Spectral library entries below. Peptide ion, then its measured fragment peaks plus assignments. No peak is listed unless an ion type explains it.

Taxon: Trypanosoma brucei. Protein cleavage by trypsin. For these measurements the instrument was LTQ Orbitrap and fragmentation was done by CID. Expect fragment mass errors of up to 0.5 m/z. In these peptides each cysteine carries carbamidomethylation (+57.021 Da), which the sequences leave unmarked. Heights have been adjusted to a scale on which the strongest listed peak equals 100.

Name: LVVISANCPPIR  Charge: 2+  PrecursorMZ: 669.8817
m/z=312.1; y=19.53; assignment=b3
m/z=425.3; y=21.20; assignment=b4
m/z=482.5; y=96.92; assignment=y4
m/z=483.5; y=14.47; assignment=y4+i
m/z=512.4; y=20.57; assignment=b5
m/z=564.0; y=44.19; assignment=y10²⁺
m/z=583.4; y=22.18; assignment=b6
m/z=642.6; y=33.64; assignment=y5
m/z=660.9; y=85.55; assignment=parent-H2O²⁺
m/z=756.5; y=25.32; assignment=y6
m/z=827.6; y=22.46; assignment=y7
m/z=839.4; y=18.46; assignment=b8-H2O
m/z=840.3; y=29.71; assignment=b8-NH3
m/z=841.2; y=11.52; assignment=b8-NH3+i
m/z=857.5; y=51.56; assignment=b8
m/z=914.6; y=75.98; assignment=y8
m/z=915.8; y=15.41; assignment=y8+i
m/z=1027.6; y=20.96; assignment=y9
m/z=1147.6; y=17.91; assignment=b11-NH3
m/z=1164.5; y=100.00; assignment=b11
m/z=1165.7; y=58.69; assignment=b11+i
Estimated confidence: 99%

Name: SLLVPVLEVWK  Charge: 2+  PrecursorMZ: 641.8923
m/z=201.0; y=3.41; assignment=b2
m/z=314.0; y=12.35; assignment=b3
m/z=385.1; y=9.78; assignment=a4
m/z=413.2; y=31.74; assignment=b4
m/z=541.9; y=2.30; assignment=y9²⁺
m/z=561.4; y=3.28; assignment=y4
m/z=632.9; y=8.46; assignment=parent-H2O²⁺
m/z=722.4; y=2.21; assignment=b7
m/z=870.5; y=100.00; assignment=y7
m/z=950.6; y=1.98; assignment=b9
m/z=969.7; y=10.87; assignment=y8
m/z=1082.6; y=13.09; assignment=y9
m/z=1136.4; y=2.18; assignment=b10
Estimated confidence: 99%